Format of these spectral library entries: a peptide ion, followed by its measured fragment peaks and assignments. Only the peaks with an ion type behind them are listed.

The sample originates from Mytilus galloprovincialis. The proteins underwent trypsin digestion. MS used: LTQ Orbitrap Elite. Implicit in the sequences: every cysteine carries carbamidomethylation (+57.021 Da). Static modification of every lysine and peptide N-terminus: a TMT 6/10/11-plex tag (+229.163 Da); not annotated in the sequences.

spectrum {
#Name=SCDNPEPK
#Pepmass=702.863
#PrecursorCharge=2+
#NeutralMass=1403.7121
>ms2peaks
- 230.170 51.7 <cleaved tag>
- 289.207 5.4 <a1+>
- 376.276 11.0 <y1+>
- 449.237 7.6 <a2+>
- 473.329 100.0 <y2+>
- 477.234 4.7 <b2+>
- 584.360 6.6 <y3-H2O+>
- 592.261 76.5 <b3+>
- 602.371 6.2 <y3+>
- 678.308 13.5 <a4+>
- 689.274 3.3 <b4-NH3+>
- 699.424 42.4 <y4+>
- 706.303 52.9 <b4+>
- 803.353 8.0 <b5+>
- 813.469 19.7 <y5+>
- 904.403 31.6 <a6+>
- 915.369 4.4 <b6-NH3+>
- 932.398 48.8 <b6+>
- 1088.521 3.1 <y7+>
}
Probability correct: 0.99

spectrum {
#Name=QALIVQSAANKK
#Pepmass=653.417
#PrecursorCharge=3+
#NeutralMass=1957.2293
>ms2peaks
- 230.170 100.0 <cleaved tag>
- 330.233 21.5 <a1+>
- 358.229 30.9 <b1+>
- 376.275 14.3 <y1+>
- 429.266 25.7 <b2+>
- 542.351 85.4 <b3+>
- 655.437 69.8 <b4+>
- 754.501 21.3 <b5+>
- 1093.657 19.0 <b9-H2O+>
- 1204.743 27.5 <y7+>
- 1303.801 21.3 <y8+>
- 1416.881 23.3 <y9+>
}
Probability correct: 0.99

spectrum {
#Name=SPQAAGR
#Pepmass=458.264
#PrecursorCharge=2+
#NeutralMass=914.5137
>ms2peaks
- 112.087 10.6 <Imm-R-NH3>
- 158.092 32.5 <y1-NH3+>
- 175.119 49.2 <y1+>
- 215.114 21.5 <y2-NH3+>
- 230.170 75.4 <cleaved tag>
- 232.141 7.6 <y2+>
- 286.151 13.6 <y3-NH3+>
- 289.207 26.8 <a1+>
- 297.156 33.7 <internal-PQA>
- 303.177 8.7 <y3+>
- 317.202 53.2 <b1+>
- 357.189 9.2 <y4-NH3+>
- 368.193 7.2 <internal-PQAA>
- 374.214 13.8 <y4+>
- 502.272 9.5 <y5+>
- 514.319 12.7 <a3+>
- 542.313 74.1 <b3+>
- 582.298 23.2 <y6-NH3+>
- 585.355 22.7 <a4+>
- 599.326 100.0 <y6+>
- 613.351 59.9 <b4+>
- 656.393 7.9 <a5+>
- 684.388 18.3 <b5+>
}
Probability correct: 0.99

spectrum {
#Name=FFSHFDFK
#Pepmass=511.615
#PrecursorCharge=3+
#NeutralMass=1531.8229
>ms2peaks
- 110.071 100.0 <Imm-H>
- 120.080 26.8 <Imm-F>
- 230.170 18.5 <cleaved tag>
- 377.238 9.8 <b1+>
- 523.344 20.7 <y2+>
- 524.306 28.4 <b2+>
- 611.337 59.9 <b3+>
- 638.367 16.9 <y3+>
- 785.441 18.6 <y4+>
}
Probability correct: 0.99

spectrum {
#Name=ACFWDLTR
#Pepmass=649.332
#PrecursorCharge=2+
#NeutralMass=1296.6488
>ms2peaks
- 120.081 11.2 <Imm-F>
- 133.043 6.7 <Imm-C(cam)>
- 158.093 12.7 <y1-NH3+>
- 175.119 39.3 <y1+>
- 230.171 51.4 <cleaved tag>
- 259.141 10.5 <y2-NH3+>
- 273.214 11.2 <a1+>
- 276.168 6.8 <y2+>
- 301.209 12.4 <b1+>
- 389.251 61.3 <y3+>
- 433.245 8.2 <a2+>
- 449.184 7.8 <internal-FWD>
- 461.239 25.2 <b2+>
- 504.280 6.3 <y4+>
- 580.313 26.6 <a3+>
- 608.308 34.4 <b3+>
- 766.394 10.2 <a4+>
- 794.386 8.0 <b4+>
- 837.430 18.4 <y6+>
- 909.415 100.0 <b5+>
- 997.460 10.4 <y7+>
}
Probability correct: 0.99